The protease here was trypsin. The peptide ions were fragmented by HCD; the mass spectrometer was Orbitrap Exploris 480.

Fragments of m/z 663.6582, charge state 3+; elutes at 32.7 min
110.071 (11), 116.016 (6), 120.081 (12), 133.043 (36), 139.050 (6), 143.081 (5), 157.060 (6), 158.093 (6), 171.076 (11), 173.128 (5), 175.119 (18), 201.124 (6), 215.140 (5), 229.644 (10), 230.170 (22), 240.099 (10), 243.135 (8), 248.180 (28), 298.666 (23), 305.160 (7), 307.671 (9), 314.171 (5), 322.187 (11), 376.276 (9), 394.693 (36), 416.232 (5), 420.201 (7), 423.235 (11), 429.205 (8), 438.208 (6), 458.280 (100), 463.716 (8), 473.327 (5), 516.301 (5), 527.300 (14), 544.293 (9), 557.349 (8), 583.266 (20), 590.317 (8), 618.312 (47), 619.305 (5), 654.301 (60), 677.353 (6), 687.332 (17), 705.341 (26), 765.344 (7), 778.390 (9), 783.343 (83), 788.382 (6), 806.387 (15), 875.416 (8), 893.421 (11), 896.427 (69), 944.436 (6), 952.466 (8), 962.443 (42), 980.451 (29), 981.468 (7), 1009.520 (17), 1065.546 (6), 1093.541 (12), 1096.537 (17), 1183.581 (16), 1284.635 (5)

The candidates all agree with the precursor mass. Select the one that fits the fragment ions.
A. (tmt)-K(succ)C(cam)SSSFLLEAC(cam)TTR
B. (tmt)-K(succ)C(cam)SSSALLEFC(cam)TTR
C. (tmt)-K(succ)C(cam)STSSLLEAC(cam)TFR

C, i.e. (tmt)-K(succ)C(cam)STSSLLEAC(cam)TFR. b and y ions that find a matching peak: 6 for A, 7 for B and 19 for C.

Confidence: very likely
Annotation: 175.119 y1, 322.187 y2, 423.235 y3, 583.266 y4, 654.301 y5, 783.343 y6, 896.427 y7, 1009.520 y8, 1096.537 y9, 1183.581 y10, 1284.635 y11, 458.280 b1, 229.644 b1++, 618.312 b2, 705.341 b3, 806.387 b4, 893.421 b5, 980.451 b6, 1093.541 b7, 158.093 y1-NH3, 305.160 y2-NH3, 687.332 b3-H2O, 788.382 b4-H2O, 394.693 b4-H2O++, 875.416 b5-H2O, 438.208 b5-H2O++, 962.443 b6-H2O, 590.317 a2, 677.353 a3, 778.390 a4, 1065.546 a7, 173.128 internal SL-CO, 201.124 internal SL, 215.140 internal LE-CO, 243.135 internal LE, 314.171 internal LEA, 120.081 F immonium, 133.043 C(cam) immonium, 230.170 whole tag